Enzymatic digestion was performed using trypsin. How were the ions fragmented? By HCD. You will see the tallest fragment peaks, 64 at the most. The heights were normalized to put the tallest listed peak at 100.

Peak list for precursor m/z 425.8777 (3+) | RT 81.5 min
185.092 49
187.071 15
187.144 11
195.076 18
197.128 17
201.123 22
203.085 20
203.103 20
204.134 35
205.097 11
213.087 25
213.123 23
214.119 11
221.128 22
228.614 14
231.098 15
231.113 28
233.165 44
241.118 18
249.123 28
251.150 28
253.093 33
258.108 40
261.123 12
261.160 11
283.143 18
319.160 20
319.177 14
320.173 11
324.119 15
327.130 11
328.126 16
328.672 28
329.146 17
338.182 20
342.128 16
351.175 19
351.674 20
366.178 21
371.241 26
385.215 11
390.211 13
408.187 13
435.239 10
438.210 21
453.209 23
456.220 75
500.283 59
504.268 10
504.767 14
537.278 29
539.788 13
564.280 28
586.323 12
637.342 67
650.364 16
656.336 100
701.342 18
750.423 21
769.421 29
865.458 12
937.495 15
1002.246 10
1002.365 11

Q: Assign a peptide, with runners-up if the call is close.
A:
#1 ETEFISLHDGK, probability 99%

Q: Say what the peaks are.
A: 204.13 [y2], 319.16 [y3], 456.22 [y4], 228.61 [y4^2], 656.34 [y6], 328.67 [y6^2], 769.42 [y7], 385.22 [y7^2], 231.10 [b2], 438.21 [y4-H2O], 213.09 [b2-H2O], 342.13 [b3-H2O], 203.10 [a2], 320.17 [internal-SLH-H2O], 338.18 [internal-SLH], 366.18 [internal-LHD], 453.21 [internal-SLHD]